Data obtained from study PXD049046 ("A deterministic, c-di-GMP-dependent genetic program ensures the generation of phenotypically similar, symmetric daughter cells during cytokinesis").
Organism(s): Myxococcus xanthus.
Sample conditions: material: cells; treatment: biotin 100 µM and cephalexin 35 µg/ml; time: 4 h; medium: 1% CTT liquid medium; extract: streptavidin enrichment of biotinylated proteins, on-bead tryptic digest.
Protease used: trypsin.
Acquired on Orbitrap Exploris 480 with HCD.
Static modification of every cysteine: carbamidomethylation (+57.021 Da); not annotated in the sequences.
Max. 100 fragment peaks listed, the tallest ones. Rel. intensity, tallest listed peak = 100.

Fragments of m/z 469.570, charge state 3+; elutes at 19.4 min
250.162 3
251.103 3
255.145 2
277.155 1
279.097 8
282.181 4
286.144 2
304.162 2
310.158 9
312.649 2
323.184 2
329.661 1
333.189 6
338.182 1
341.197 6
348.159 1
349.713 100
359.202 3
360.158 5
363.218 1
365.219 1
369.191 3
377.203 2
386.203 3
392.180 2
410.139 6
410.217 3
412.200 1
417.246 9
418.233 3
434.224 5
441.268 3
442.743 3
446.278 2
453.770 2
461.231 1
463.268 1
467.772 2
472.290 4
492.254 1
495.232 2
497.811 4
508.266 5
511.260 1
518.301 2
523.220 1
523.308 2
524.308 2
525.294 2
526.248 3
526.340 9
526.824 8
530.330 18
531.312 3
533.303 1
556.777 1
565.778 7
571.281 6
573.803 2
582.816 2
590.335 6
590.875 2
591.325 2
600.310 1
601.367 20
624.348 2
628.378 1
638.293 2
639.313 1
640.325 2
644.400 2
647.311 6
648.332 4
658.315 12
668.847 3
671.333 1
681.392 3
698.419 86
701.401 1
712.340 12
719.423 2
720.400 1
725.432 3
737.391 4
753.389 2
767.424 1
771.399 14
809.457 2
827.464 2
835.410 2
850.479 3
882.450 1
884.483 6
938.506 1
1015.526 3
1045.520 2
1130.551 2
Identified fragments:
771.399: y7
658.315: y6
565.778: y10++
571.281: y5
884.483: y8
647.311: y11++
434.224: y4
508.266: y9++
386.203: y7++
1015.526: y9
442.743: y8++
392.180: b3
377.203: y3
753.389: y7-H2O
286.144: y5++
1130.551: y10
277.155: b2
329.661: y6++
556.777: y10-H2O++
523.220: b4
Plausible peptides:
1. IYDMILSHGKTE | 99%
Modifications: none | Chemical formula: C62H99N15O20S | Monoisotopic mass: 1405.6912 Da | Explained intensity: 16% | Termini: one end was not made by the enzyme